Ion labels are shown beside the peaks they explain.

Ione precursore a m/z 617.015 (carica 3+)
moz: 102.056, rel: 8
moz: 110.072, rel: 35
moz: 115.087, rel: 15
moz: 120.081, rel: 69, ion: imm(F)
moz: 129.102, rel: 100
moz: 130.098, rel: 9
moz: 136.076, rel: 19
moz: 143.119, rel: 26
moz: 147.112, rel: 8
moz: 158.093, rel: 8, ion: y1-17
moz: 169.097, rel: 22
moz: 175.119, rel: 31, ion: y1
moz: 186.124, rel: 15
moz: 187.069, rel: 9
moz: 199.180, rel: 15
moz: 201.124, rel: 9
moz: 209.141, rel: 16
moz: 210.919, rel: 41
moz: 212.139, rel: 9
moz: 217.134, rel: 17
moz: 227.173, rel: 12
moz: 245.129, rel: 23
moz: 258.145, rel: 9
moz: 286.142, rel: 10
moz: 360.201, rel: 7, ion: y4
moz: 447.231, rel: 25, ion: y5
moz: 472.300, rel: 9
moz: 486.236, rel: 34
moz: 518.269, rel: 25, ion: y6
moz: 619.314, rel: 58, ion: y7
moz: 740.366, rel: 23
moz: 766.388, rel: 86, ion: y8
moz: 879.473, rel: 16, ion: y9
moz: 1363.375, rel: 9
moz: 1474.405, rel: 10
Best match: AKADKVPFIIFTASGGAR
Assignment confidence: 90%
Formula: C85H137N23O23; Calculated monoisotopic mass: 1848.0258 Da; Intensity explained: 39%; Cleavages seen: 7 of 17; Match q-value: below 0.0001; From protein: Acetyl-coenzyme A carboxylase carboxyl transferase subunit beta (accD, C0SP93); Protein positions: 151-168; Protein's organism: Bacillus subtilis; Observed mass: 1848.023 Da; Order not shown by the fragments: A1-I9, G15-A17

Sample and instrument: The origin of the sample is Bacillus subtilis subsp. subtilis str. 168. Experimental condition: strain: 168. The proteins underwent trypsin digestion. Spectra from Q Exactive.